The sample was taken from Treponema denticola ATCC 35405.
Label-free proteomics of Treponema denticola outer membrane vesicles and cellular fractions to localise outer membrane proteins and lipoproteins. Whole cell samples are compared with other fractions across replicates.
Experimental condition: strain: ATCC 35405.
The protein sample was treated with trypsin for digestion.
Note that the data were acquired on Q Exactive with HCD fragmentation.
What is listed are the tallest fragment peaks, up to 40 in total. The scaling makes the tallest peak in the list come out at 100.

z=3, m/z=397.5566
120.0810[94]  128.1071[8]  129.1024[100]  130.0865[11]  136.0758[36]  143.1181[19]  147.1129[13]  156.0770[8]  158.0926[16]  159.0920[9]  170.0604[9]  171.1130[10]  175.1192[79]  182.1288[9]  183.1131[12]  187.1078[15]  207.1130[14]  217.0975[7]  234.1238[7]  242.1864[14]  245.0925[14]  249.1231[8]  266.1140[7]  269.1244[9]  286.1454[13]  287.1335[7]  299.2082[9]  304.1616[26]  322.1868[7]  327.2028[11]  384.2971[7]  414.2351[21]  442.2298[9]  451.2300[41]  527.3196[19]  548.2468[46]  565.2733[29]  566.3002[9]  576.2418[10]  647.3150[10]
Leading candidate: LKGIDVNFER (confidence 0.98)
Chemical formula: C53H87N15O16
Theoretical neutral mass: 1189.6455 Da
Mass error: +2.1 ppm
Intensity explained: 56%
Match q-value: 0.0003
From protein: Outer membrane protein beta-barrel domain-containing protein (TDE_2567, Q73K24)
Position in protein: 260-269
Species: Treponema denticola
Observed mass: 1189.648 Da
What each peak is:
120.0810: imm F
175.1192: y(1)
548.2468: y(4)-NH3
451.2300: y(3)
565.2733: y(4)
304.1616: y(2)
414.2351: int(KGID)
143.1181: int(GI-CO)
527.3196: b(5)
158.0926: y(1)-NH3
242.1864: b(2)
171.1130: int(GI)
647.3150: y(5)-NH3
299.2082: b(3)
442.2298: int(IDVN)
287.1335: y(2)-NH3